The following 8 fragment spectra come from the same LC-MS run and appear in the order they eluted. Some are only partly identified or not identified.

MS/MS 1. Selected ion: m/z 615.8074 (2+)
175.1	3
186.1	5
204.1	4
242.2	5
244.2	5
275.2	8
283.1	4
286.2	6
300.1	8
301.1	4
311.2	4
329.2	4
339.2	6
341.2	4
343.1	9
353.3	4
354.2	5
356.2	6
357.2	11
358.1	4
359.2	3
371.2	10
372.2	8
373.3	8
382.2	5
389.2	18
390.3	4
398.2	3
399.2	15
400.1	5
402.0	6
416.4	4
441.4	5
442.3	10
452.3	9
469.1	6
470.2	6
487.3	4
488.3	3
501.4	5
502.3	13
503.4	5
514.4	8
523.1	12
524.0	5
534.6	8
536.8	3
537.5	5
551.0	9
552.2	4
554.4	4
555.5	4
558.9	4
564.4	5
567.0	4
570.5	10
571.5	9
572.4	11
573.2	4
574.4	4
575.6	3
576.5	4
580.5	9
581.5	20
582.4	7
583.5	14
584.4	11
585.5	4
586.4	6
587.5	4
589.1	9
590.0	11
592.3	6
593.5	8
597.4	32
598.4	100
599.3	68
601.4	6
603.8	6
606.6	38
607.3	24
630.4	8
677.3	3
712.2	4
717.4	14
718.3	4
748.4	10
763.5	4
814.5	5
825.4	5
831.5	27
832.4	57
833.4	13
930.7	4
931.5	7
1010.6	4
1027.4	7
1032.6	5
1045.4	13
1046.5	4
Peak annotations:
y2: 204.1
y3: 275.2
b3-NH3: 283.1
b3: 300.1
a4 or y4-H2O: 371.2
b4-NH3: 382.2
y4: 389.2
y4 13C: 390.3
b4: 399.2
b4 13C: 400.1
y5: 502.3
y5 13C: 503.4
b6: 601.4
precursor-H2O²⁺: 606.6
y6: 630.4
b7-NH3: 712.2
y7: 717.4
y7 13C: 718.3
b8-NH3: 825.4
y8: 832.4
y8 13C: 833.4
y9: 931.5
y10: 1045.4
y10 13C: 1046.5
Candidates, best first: {"GQNVN(deam)SQINAGK": 0.90, "GQN(deam)VNSQINAGK": 0.10}
These differ only in where the modification sits.
Chemical formula: C49H83N17O20
Error: +0.2 ppm
Bonds covered: 9 of 11
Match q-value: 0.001

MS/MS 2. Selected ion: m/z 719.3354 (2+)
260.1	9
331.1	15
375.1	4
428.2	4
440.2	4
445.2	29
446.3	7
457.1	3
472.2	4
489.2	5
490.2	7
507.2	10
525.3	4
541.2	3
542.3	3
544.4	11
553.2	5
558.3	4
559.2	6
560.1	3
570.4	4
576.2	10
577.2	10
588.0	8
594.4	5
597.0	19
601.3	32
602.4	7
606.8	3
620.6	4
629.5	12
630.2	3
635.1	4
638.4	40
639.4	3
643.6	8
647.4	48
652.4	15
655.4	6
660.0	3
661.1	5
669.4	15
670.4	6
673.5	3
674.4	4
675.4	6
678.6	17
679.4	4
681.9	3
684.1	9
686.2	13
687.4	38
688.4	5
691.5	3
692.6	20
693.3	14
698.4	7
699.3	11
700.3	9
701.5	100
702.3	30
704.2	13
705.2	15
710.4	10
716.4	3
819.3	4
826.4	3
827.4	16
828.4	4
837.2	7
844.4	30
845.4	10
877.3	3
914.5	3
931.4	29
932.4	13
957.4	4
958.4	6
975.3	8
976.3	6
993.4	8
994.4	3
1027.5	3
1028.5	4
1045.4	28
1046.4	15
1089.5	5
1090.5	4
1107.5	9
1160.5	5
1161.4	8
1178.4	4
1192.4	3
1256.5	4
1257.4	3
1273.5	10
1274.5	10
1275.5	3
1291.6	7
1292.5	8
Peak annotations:
y2: 260.1
y3: 331.1
b4-H2O: 375.1
y4-NH3: 428.2
y4: 445.2
y4 13C: 446.3
b5-NH3: 490.2
b5: 507.2
y5: 544.4
b6-H2O: 576.2
b6-NH3: 577.2
y11²⁺: 597.0
y6: 601.3
y6 13C: 602.4
y12-H2O²⁺: 638.4
y12²⁺: 647.4
y7-NH3: 699.3
b7-H2O: 704.2
b7-NH3: 705.2
precursor-H2O²⁺: 710.4
b8-H2O: 819.3
y8-H2O: 826.4
y8-NH3: 827.4
y8-NH3 13C: 828.4
b8: 837.2
y8: 844.4
y8 13C: 845.4
b9-NH3: 877.3
y9-NH3: 914.5
y9: 931.4
y9 13C: 932.4
b10-H2O: 975.3
b10: 993.4
b10 13C: 994.4
y10-H2O: 1027.5
y10-NH3: 1028.5
y10: 1045.4
y10 13C: 1046.4
b11: 1107.5
b12-H2O: 1160.5
b12-NH3: 1161.4
b12: 1178.4
y11: 1192.4
b13-H2O: 1273.5
b13-NH3: 1274.5
b13: 1291.6
Candidates, best first: {"GSTM(ox)NSQN(deam)GVNALK": 0.99}
Chemical formula: C56H96N18O24S
Error: -0.2 ppm
Bonds covered: 11 of 13
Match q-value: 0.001

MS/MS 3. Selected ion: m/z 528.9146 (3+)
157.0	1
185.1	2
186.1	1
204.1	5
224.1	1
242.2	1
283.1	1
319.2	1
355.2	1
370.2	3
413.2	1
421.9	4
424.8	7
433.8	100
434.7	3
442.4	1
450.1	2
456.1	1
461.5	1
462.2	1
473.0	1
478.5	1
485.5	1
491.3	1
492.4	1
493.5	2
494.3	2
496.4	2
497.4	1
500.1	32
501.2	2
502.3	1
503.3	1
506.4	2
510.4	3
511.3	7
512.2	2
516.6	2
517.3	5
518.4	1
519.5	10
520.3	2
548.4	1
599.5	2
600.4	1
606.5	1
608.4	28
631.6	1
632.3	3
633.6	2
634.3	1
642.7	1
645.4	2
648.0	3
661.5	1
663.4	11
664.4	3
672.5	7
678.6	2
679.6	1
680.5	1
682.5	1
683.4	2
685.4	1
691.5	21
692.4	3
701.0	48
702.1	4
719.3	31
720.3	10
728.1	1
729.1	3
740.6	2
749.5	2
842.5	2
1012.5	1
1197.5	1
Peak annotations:
y2: 204.1
b4: 370.2
y7-H2O²⁺: 424.8
y7²⁺: 433.8
y13³⁺: 500.1
b5: 517.3
b5 13C: 518.4
b9²⁺: 519.5
y10-H2O²⁺: 599.5
y10²⁺: 608.4
y11-H2O²⁺: 663.4
y11²⁺: 672.5
b12²⁺: 691.5
y12²⁺: 701.0
b7: 719.3
b7 13C: 720.3
y13²⁺: 749.5
Candidates, best first: {"SPGQFSDYRVEN(deam)GK": 0.98}
Chemical formula: C68H101N19O25
Error: +0.2 ppm
Bonds covered: 8 of 13
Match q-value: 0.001

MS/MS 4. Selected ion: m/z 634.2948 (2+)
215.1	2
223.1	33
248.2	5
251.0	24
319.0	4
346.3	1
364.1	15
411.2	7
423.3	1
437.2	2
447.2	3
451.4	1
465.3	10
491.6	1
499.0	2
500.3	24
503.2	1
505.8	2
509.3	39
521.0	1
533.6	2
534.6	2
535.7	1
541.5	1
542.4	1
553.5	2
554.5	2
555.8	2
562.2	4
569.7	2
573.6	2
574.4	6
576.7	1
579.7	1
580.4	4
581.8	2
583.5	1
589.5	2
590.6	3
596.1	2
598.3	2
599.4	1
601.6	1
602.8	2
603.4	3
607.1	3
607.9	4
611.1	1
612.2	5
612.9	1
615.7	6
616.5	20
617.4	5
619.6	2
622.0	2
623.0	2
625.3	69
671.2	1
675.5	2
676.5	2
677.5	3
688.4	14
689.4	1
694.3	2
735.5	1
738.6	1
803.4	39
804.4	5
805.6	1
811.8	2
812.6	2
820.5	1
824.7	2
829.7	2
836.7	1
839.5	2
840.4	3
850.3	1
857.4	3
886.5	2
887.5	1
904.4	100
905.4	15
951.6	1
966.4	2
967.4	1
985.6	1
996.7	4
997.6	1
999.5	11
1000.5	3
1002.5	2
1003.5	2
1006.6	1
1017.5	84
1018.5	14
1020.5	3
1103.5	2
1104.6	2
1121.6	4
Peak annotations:
a2: 223.1
y2: 248.2
b2: 251.0
b3: 364.1
y3: 411.2
b4-H2O: 447.2
b4: 465.3
y8-H2O²⁺: 500.3
y8²⁺: 509.3
y4: 574.4
b5: 580.4
precursor-H2O²⁺: 625.3
y5: 688.4
y5 13C: 689.4
b6: 694.3
y6: 803.4
y6 13C: 804.4
b7-NH3: 840.4
b7: 857.4
y7-H2O: 886.5
y7: 904.4
y7 13C: 905.4
y8-H2O: 999.5
b8-NH3: 1003.5
y8: 1017.5
y8 13C: 1018.5
b8: 1020.5
b9-H2O: 1103.5
b9-NH3: 1104.6
b9: 1121.6
Candidates, best first: {"SYLTN(deam)NYYTK": 0.90, "SYLTNN(deam)YYTK": 0.05}
These differ only in where the modification sits.
Chemical formula: C58H82N12O20
Error: -1.4 ppm
Bonds covered: 8 of 9
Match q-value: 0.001

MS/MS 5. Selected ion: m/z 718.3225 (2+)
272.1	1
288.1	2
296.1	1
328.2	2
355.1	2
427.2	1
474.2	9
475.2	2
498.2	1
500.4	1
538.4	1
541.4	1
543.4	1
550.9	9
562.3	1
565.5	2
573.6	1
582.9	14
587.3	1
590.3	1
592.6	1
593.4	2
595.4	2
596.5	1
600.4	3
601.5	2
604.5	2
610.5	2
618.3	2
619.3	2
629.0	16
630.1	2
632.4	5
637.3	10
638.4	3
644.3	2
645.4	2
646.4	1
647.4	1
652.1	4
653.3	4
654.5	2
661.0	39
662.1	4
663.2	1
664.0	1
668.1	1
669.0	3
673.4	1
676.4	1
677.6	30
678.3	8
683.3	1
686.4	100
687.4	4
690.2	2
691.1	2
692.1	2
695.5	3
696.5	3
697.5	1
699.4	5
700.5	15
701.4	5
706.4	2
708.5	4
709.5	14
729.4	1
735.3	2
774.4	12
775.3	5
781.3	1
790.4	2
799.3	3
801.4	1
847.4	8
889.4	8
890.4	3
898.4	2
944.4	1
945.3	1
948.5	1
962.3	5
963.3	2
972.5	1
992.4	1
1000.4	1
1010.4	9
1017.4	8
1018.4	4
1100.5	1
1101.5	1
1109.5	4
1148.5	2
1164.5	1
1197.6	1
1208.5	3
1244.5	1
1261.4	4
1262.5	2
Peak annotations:
y2: 288.1
y3: 474.2
y3 13C: 475.2
y8²⁺: 582.9
y4-H2O: 619.3
y9²⁺: 632.4
y4: 637.3
y4 13C: 638.4
y10²⁺: 661.0
precursor-H2O²⁺: 709.5
y5: 774.4
y5 13C: 775.3
b7: 799.3
y6: 889.4
y6 13C: 890.4
b8: 962.3
b8 13C: 963.3
y7: 1017.4
y7 13C: 1018.4
b9: 1148.5
b10: 1261.4
b10 13C: 1262.5
Candidates, best first: {"N(deam)GVM(ox)QDHYWLR": 0.98}
Chemical formula: C63H90N18O19S
Error: -3.2 ppm
Bonds covered: 10 of 10
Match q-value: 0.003

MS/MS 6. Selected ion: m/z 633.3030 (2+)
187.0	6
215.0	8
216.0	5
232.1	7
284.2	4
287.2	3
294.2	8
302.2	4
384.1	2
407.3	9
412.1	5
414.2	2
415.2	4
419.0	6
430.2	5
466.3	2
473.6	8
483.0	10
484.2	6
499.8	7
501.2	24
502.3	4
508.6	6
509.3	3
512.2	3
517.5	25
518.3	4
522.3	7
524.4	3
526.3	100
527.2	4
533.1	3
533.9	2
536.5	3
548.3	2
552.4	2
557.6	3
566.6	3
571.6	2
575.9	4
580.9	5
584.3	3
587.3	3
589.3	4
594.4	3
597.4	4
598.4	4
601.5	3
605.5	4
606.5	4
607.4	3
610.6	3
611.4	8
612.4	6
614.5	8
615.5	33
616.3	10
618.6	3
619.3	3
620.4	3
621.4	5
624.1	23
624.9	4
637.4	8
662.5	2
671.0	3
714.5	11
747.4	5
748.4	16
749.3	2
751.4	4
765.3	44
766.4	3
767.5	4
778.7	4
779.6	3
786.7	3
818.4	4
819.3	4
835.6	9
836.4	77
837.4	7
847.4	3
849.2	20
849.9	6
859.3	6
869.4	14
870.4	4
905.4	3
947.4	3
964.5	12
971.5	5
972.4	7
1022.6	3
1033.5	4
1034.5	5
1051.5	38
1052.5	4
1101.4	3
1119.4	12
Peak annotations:
a2: 187.0
b3-H2O: 284.2
y2: 294.2
b3: 302.2
y3: 407.3
b4-H2O: 412.1
b4: 430.2
y8²⁺: 483.0
b5: 501.2
b5 13C: 502.3
y4: 522.3
y9²⁺: 526.3
y5-H2O: 619.3
precursor-H2O²⁺: 624.1
y5: 637.4
y6-H2O: 747.4
y6-NH3: 748.4
y6-NH3 13C: 749.3
y6: 765.3
y6 13C: 766.4
y7-H2O: 818.4
y7: 836.4
y7 13C: 837.4
b8: 859.3
y8-NH3: 947.4
y8: 964.5
b9: 972.4
y9-H2O: 1033.5
y9-NH3: 1034.5
y9: 1051.5
y9 13C: 1052.5
b10-H2O: 1101.4
b10: 1119.4
Candidates, best first: {"DVSQAQN(deam)DLFK": 0.98}
Chemical formula: C54H84N14O21
Error: -1.7 ppm
Bonds covered: 9 of 10
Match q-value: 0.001

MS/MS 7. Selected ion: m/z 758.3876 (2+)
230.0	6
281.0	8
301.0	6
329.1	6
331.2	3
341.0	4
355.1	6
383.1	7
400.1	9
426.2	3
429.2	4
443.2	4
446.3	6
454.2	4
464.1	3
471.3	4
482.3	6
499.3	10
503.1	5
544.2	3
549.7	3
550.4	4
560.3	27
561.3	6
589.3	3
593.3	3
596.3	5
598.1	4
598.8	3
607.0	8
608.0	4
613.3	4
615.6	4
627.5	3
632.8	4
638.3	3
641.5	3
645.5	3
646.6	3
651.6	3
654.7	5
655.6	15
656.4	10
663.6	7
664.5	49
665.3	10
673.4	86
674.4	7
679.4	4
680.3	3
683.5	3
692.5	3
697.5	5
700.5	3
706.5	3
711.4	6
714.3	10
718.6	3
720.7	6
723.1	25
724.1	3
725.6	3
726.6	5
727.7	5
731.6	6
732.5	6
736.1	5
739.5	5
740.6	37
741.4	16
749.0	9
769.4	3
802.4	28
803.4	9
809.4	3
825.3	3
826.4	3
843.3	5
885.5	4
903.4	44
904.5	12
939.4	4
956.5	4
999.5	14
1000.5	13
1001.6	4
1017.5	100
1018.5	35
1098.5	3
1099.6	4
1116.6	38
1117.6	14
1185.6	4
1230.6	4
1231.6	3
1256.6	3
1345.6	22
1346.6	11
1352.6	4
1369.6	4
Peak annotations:
y3: 331.2
b4-NH3: 383.1
b4: 400.1
y4-NH3: 429.2
y4: 446.3
a5: 471.3
b5-NH3: 482.3
b5: 499.3
y5: 560.3
y5 13C: 561.3
b6-NH3: 596.3
b6: 613.3
y12-H2O²⁺: 664.5
y6 or y12²⁺: 673.4
b7: 714.3
y13²⁺: 723.1
y7: 802.4
y7 13C: 803.4
b8-H2O: 825.3
b8: 843.3
y8-H2O: 885.5
y8: 903.4
y8 13C: 904.5
b9-NH3: 939.4
b9: 956.5
y9-H2O: 999.5
y9: 1017.5
y9 13C: 1018.5
y10-H2O: 1098.5
y10-NH3: 1099.6
y10: 1116.6
y10 13C: 1117.6
b11: 1185.6
y11: 1230.6
y11 13C: 1231.6
b12: 1256.6
y12: 1345.6
y12 13C: 1346.6
b13-NH3: 1352.6
b13: 1369.6
Candidates, best first: {"AVN(deam)NVNTEINDALK": 0.60, "AVNN(deam)VNTEINDALK": 0.40}
These differ only in where the modification sits.

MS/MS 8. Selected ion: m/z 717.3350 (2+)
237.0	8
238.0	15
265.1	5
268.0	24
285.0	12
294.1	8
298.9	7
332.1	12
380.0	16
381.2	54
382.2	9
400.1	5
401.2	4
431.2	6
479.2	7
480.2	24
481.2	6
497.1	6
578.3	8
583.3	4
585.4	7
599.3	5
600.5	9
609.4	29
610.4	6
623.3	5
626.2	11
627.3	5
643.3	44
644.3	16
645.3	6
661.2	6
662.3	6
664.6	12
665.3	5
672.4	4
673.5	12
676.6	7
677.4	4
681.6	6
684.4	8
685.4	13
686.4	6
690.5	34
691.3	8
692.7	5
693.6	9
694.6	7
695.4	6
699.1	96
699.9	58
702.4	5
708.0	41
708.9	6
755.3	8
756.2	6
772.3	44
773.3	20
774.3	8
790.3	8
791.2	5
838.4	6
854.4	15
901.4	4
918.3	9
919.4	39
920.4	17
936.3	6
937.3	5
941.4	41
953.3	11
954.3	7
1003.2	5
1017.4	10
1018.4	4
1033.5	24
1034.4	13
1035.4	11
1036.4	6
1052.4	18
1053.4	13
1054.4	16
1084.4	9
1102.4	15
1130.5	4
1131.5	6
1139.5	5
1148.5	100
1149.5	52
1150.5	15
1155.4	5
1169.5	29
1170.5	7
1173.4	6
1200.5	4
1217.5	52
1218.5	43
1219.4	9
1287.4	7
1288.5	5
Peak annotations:
a2: 237.0
b2: 265.1
y3: 332.1
b3: 380.0
y4: 431.2
y5: 578.3
b6-H2O: 691.3
precursor-H2O²⁺: 708.0
y7: 854.4
y8: 941.4
b8: 1003.2
y9: 1054.4
b9-H2O: 1084.4
b9: 1102.4
b10-H2O: 1155.4
y10: 1169.5
y10 13C: 1170.5
b10: 1173.4
b11: 1287.4
b11 13C: 1288.5
Candidates, best first: {"TYDLSEM(ox)FVANK": 0.65, "TYDLSEMYVANK": 0.25}
The fragments do not clearly separate these candidates.

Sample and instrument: Protein cleavage by trypsin. Fragmentation by CID; spectra measured on LTQ Orbitrap Velos. Fragment tolerance: 0.5 m/z.